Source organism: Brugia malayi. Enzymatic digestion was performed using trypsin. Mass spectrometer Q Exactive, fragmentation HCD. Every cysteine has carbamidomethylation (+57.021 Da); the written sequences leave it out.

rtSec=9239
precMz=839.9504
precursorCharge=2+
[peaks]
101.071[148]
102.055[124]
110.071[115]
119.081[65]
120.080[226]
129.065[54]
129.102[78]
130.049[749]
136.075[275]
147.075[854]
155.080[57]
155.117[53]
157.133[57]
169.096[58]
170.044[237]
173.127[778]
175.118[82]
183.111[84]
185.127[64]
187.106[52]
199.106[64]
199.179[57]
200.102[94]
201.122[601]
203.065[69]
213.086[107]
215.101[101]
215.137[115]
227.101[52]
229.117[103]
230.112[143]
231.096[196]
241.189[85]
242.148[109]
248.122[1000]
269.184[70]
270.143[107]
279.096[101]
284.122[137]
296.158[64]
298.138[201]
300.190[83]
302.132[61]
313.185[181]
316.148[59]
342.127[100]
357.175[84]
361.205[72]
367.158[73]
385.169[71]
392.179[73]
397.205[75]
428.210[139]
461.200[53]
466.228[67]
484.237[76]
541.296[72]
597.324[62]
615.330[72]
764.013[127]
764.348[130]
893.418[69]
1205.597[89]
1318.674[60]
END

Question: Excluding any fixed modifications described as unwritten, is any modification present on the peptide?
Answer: No, nothing to report.

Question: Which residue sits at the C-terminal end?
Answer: Q (glutamine).

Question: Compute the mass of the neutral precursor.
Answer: Applying (m/z − 1.00728) × 2 yields 1677.886 Da.

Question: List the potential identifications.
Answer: SLVDSLYDIQALITQ
How sure: near certain
Alternatives: none

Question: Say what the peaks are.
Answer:
* 101.071 = imm(Q)
* 129.065 = y1-18
* 130.049 = y1-17
* 136.075 = imm(Y)
* 147.075 = y1
* 157.133 = int(AL-28)
* 173.127 = a2
* 183.111 = b2-18
* 185.127 = int(AL)
* 187.106 = int(VD-28)
* 200.102 = int(QA)
* 201.122 = b2
* 203.065 = int(DS)
* 215.101 = int(VD)
* 215.137 = int(IT)
* 229.117 = int(DI)
* 230.112 = y2-18
* 231.096 = y2-17
* 242.148 = int(IQ)
* 248.122 = y2
* 279.096 = int(YD)
* 284.122 = int(VDS-18)
* 298.138 = int(DSL-18)
* 300.190 = b3
* 302.132 = int(VDS)
* 313.185 = int(IQA)
* 316.148 = int(DSL)
* 357.175 = int(DIQ)
* 361.205 = y3
* 392.179 = int(LYD)
* 397.205 = b4-18
* 428.210 = int(DIQA)
* 484.237 = b5-18
* 597.324 = b6-18
* 615.330 = b6
* 893.418 = b8
* 1205.597 = b11
* 1318.674 = b12